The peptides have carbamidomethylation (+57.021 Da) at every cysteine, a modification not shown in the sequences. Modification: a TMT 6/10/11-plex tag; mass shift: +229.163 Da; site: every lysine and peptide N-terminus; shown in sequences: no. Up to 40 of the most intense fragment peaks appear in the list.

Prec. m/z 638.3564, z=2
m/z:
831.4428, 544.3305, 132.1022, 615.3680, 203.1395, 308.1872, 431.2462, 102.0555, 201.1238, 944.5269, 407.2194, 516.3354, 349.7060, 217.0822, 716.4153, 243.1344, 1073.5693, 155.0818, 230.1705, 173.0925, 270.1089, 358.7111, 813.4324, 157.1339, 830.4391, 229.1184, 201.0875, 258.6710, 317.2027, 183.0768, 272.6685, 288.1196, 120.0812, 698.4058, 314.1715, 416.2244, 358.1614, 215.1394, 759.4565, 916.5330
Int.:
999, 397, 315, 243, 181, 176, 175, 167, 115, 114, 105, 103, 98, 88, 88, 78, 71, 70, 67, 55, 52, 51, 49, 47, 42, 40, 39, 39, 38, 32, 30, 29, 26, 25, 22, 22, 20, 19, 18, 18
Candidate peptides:
- SNIATDIEAL | near certain, 99%
Modifications: only the fixed ones
Theoretical neutral mass: 1274.6921 Da
Share of listed intensity explained: 85%
Cleavages seen: 9 of 9
Neutral mass: 1274.698 Da
Termini: one end was not made by the enzyme
Order not shown by the fragments: none
Marked peaks:
  132.1022 y1
  203.1395 y2
  317.2027 b1
  431.2462 b2
  544.3305 b3
  615.3680 b4
  716.4153 b5
  831.4428 b6
  944.5269 b7
  1073.5693 b8
  314.1715 y3-18
  698.4058 b5-18
  813.4324 b6-18
  516.3354 a3
  916.5330 a7
  155.0818 internal-AT-18
  173.0925 internal-AT
  183.0768 internal-EA-18
  201.0875 internal-EA
  201.1238 internal-DI-28
  215.1394 internal-IE-28
  217.0822 internal-TD
  229.1184 internal-DI
  243.1344 internal-IE
  270.1089 internal-ATD-18
  288.1196 internal-ATD
  358.1614 internal-DIE
  102.0555 immonium E
  230.1705 tag ion

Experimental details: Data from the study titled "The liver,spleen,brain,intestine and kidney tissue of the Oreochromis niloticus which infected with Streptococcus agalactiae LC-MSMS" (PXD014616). The biological source of the sample is Oreochromis niloticus niloticus. Sample details: fraction: 5. The proteins underwent trypsin digestion. Instrument and fragmentation method: Q Exactive, HCD.